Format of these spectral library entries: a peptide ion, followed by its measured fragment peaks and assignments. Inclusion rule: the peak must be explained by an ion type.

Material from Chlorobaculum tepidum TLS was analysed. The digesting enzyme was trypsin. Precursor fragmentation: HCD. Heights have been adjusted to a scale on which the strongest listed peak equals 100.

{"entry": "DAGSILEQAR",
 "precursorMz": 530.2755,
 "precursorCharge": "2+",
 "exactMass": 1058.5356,
 "msms": {"187.071": [37, "b2+"], "226.083": [3, "b3-H2O+"], "229.130": [3, "y2-NH3+"], "240.134": [8, "int. GSI-H2O"], "244.093": [18, "b3+"], "246.156": [5, "y2+"], "258.145": [2, "int. GSI"], "313.115": [33, "b4-H2O+"], "331.125": [16, "b4+"], "357.188": [4, "y3-NH3+"], "371.193": [2, "int. LEQ"], "374.215": [21, "y3+"], "426.199": [7, "b5-H2O+"], "485.247": [4, "y4-H2O+"], "503.257": [45, "y4+"], "599.317": [3, "y5-NH3+"], "616.342": [100, "y5+"], "729.425": [46, "y6+"], "816.457": [21, "y7+"], "855.468": [7, "y8-H2O+"], "856.457": [3, "y8-NH3+"], "873.478": [55, "y8+"]}}
Assignment confidence: 99%

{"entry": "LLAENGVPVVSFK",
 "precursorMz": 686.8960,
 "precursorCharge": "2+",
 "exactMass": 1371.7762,
 "msms": {"185.129": [8, "int. LA"], "197.128": [10, "int. VP"], "199.181": [57, "a2+"], "201.087": [11, "int. AE"], "227.175": [37, "b2+"], "271.140": [7, "int. NGV"], "294.182": [6, "y2+"], "296.197": [14, "int. VPV"], "298.212": [11, "b3+"], "381.213": [23, "y3+"], "383.229": [7, "int. PVVS"], "480.282": [13, "y4+"], "581.295": [5, "b6-NH3+"], "676.403": [100, "y6+"], "775.468": [5, "y7+"], "832.484": [23, "y8+"], "946.534": [29, "y9+"], "1075.576": [16, "y10+"], "1129.591": [5, "y11-NH3+"], "1146.613": [33, "y11+"]}}
Assignment confidence: 99%

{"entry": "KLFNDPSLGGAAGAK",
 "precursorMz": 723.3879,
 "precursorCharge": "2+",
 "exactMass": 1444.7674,
 "msms": {"201.123": [7, "y2-NH3+"], "218.149": [8, "y2+"], "224.175": [9, "b2-H2O+"], "242.186": [9, "b2+"], "275.170": [10, "y3+"], "346.208": [11, "y4+"], "389.254": [8, "b3+"], "417.245": [7, "y5+"], "474.265": [11, "y6+"], "531.287": [22, "y7+"], "601.296": [12, "b5-NH3+"], "618.322": [17, "b5+"], "659.338": [11, "y14++"], "731.403": [8, "y9+"], "810.442": [9, "y10-H2O+"], "828.453": [100, "y10+"], "943.478": [20, "y11+"], "1057.519": [23, "y12+"], "1204.588": [34, "y13+"], "1317.675": [14, "y14+"]}}
Assignment confidence: 99%

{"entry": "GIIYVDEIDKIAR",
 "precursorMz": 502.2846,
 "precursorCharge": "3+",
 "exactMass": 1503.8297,
 "msms": {"215.102": [9, "int. VD"], "217.082": [5, "int. DE-CO"], "235.144": [51, "int. YV-CO"], "245.076": [13, "int. DE"], "246.155": [9, "y2+"], "249.159": [47, "int. IY-CO"], "263.139": [11, "int. YV"], "277.154": [28, "int. IY"], "284.197": [6, "b3+"], "344.145": [6, "int. VDE"], "358.227": [5, "y6++"], "359.239": [6, "y3+"], "378.166": [9, "int. YVD"], "413.741": [6, "y7-H2O++"], "422.747": [9, "y7++"], "480.261": [33, "y8++"], "487.335": [32, "y4+"], "507.209": [5, "int. YVDE"], "529.796": [45, "y9++"], "602.362": [37, "y5+"], "611.327": [44, "y10++"], "667.869": [12, "y11++"], "715.446": [25, "y6+"], "826.479": [7, "y7-H2O+"], "844.486": [30, "y7+"], "941.503": [4, "y8-H2O+"], "942.498": [5, "y8-H2O+ M+1"], "959.514": [100, "y8+"], "1058.583": [48, "y9+"], "1221.641": [5, "y10+"]}}
Assignment confidence: 99%